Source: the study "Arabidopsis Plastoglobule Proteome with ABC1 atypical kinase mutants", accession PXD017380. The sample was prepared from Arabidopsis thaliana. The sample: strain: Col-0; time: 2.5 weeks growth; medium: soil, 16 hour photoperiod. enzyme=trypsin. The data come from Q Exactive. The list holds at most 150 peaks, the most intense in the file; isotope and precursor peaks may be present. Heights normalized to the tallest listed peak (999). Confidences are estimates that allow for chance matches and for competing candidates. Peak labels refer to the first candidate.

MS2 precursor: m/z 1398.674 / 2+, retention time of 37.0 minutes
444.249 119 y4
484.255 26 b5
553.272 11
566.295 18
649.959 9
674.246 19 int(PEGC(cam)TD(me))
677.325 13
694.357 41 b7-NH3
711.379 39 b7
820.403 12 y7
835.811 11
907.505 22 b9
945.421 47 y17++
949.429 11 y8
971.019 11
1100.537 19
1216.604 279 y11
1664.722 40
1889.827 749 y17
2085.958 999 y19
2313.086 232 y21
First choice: GAQQVNLPVPEGC(cam)TD(me)PVAENFDPTAR [20%]; else GAQQVNLPVPE(me)GC(cam)TDPVAENFDPTAR [15%]
Measured neutral mass: 2795.333 Da